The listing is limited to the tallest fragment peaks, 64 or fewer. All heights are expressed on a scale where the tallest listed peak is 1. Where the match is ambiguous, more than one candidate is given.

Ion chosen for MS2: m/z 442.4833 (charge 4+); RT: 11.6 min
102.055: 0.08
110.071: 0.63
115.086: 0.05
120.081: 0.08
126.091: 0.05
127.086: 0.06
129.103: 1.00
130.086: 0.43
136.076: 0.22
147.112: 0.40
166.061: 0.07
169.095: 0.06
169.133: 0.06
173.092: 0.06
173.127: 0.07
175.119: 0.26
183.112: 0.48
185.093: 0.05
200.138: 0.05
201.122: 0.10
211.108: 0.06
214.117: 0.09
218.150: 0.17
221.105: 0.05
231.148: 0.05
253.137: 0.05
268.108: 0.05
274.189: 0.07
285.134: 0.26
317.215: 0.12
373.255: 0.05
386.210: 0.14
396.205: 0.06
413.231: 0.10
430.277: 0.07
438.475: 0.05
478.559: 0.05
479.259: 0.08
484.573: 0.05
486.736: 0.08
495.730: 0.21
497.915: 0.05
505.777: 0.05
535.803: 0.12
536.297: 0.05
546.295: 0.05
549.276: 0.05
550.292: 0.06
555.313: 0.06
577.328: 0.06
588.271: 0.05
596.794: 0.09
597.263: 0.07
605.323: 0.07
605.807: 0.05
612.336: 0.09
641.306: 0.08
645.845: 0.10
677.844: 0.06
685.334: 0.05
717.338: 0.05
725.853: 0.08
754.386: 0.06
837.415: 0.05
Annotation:
147.112: y1 +K
218.150: y2 +A
317.215: y3 +V
479.259: y9++
535.803: y10++ +L
677.844: y12++ +HM[Oxidation]
497.915: y13+++ +H
413.231: b3 +KFH
550.292: b4 +H
725.853: b12++
129.103: y1-H2O
130.086: y1-NH3
200.138: y2-H2O
201.122: y2-NH3
645.845: y12-CH4SO++
396.205: b3-NH3
717.338: b12-NH3++
110.071: imm. H
120.081: imm. F
ID: KFHHM[Oxidation]LSGRPQDVAK [99%]
Molecular formula: C77H123N25O21S | Theoretical neutral mass: 1765.9046 Da | Measured neutral mass: 1765.904 Da | Order not fixed by the main ion series: K1-F2, S7-D12

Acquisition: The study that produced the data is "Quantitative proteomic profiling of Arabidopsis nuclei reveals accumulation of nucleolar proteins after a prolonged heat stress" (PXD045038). This sample is of Arabidopsis thaliana origin. The study asks how heat stress changes the nuclear proteome of Arabidopsis seedlings. Nuclei were isolated from 15-day-old Col-0 seedlings at 22 °C, after 37 °C for 4 h or 24 h, and after 24 h recovery at 22 °C, with three biological replicates each, and analysed by label-free quantification. The sample: strain: Col-0; material: seedling nuclei; time: 15-day-old seedlings; medium: MS medium with 1% sucrose; extract: nuclear protein extract. Proteolysis was carried out with trypsin. The peptides were measured on Q Exactive Plus.